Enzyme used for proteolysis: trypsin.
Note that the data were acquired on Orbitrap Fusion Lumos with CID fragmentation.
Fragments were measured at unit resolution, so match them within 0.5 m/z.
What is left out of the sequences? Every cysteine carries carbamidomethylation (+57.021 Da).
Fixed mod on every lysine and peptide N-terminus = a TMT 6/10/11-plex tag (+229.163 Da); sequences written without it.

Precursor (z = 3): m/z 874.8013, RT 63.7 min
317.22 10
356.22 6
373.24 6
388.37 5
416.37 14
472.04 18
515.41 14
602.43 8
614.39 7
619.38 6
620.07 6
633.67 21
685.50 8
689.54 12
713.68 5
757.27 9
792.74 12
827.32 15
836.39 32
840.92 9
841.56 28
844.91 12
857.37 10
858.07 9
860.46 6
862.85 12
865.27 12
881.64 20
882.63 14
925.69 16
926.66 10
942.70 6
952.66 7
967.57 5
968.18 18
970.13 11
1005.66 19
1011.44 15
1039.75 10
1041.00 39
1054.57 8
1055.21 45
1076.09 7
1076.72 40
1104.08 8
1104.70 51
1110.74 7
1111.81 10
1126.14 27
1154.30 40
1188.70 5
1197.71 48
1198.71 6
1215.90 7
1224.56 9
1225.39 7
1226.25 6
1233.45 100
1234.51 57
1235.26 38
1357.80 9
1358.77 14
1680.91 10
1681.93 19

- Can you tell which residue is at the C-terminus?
  Residue: arginine (R).

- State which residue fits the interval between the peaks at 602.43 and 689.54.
  That is a gap of 87.11, so it matches serine (S) (residue mass 87.03).

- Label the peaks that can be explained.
  * 373.24 = y_3
* 614.39 = y_6
* 685.50 = y_7
* 881.64 = y_9
* 952.66 = y_10
* 1110.74 = y_12
* 1197.71 = y_13
* 1357.80 = y_14
* 1680.91 = y_17
* 840.92 = y_17²⁺
* 967.57 = y_19²⁺
* 1011.44 = y_20²⁺
* 1054.57 = y_21²⁺
* 1104.08 = y_22²⁺
* 317.22 = b_1
* 416.37 = b_2
* 515.41 = b_3
* 602.43 = b_4
* 689.54 = b_5
* 942.70 = b_7
* 472.04 = b_7²⁺
* 633.67 = b_10²⁺
* 713.68 = b_11²⁺
* 757.27 = b_12²⁺
* 836.39 = b_14²⁺
* 1041.00 = b_19²⁺
* 1076.09 = b_20²⁺
* 1224.56 = b_23²⁺
* 356.22 = y_3-NH3
* 1215.90 = b_23-H2O²⁺
* 388.37 = a_2
* 792.74 = y_16²⁺ or b_13²⁺
* 1039.75 = y_11 or b_8
* 882.63 = y_9 iso1
* 1198.71 = y_13 iso1

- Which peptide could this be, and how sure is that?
  SVVSSPRPPECSASAPVAAAVPTR
Conf.: firm, 99%

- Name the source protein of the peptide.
  Coiled-coil alpha-helical rod protein 1 (CCHCR1, Q8TD31), residues 714 to 737.

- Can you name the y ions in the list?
  y3, y6, y7, y9, y10, y12, y13, y14, y17, y19, y20, y21 and y22.

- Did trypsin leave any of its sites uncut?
  Zero.